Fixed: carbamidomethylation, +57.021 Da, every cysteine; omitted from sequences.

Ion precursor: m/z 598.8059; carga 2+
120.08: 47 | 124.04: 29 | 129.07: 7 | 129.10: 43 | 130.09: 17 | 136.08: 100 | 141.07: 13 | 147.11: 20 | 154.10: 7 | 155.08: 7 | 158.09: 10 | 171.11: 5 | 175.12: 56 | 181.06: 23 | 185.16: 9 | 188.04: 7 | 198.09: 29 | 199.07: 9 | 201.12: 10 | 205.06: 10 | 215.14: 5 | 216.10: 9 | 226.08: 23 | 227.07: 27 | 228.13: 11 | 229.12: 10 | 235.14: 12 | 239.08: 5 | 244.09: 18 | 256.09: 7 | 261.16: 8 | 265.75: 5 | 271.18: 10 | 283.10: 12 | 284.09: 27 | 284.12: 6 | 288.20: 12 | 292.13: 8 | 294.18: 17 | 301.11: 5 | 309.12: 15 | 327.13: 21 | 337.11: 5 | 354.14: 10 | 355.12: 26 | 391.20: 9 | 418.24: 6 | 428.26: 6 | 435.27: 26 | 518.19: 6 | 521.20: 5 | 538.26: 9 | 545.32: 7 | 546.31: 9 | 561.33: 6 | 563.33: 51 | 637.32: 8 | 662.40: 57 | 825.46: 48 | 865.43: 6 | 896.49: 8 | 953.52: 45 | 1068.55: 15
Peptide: QDGAYVQFLR (99%)
Mass error: -1.1 ppm | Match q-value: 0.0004 | Source protein: 60S ribosomal protein L10 (AFUA_2G09210, Q4X1P8) | Location: 192-201 | Observed mass: 1195.597 Da | Order taken from the database: none
Peak assignments: 175.12 is y_1, 288.20 is y_2, 435.27 is y_3, 563.33 is y_4, 662.40 is y_5, 825.46 is y_6, 896.49 is y_7, 953.52 is y_8, 1068.55 is y_9, 244.09 is b_2, 301.11 is b_3, 158.09 is y_1-NH3, 271.18 is y_2-NH3, 418.24 is y_3-NH3, 545.32 is y_4-H2O, 546.31 is y_4-NH3, 226.08 is b_2-H2O, 227.07 is b_2-NH3, 283.10 is b_3-H2O, 284.09 is b_3-NH3, 354.14 is b_4-H2O, 355.12 is b_4-NH3, 518.19 is b_5-NH3, 216.10 is a_2, 129.07 is int GA, 228.13 is int VQ, 261.16 is int FL, 292.13 is int GAY, 391.20 is int YVQ, 120.08 is imm F, 136.08 is imm Y

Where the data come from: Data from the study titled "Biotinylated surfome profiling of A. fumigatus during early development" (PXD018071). Taxonomy: Aspergillus fumigatus CEA10. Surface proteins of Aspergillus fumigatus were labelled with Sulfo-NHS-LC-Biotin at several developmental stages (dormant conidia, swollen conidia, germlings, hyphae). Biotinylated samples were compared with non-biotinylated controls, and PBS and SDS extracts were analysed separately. Sample conditions: strain: CEA10; extract: SDS buffer extract. Enzyme: trypsin. MS/MS acquired on Q Exactive HF.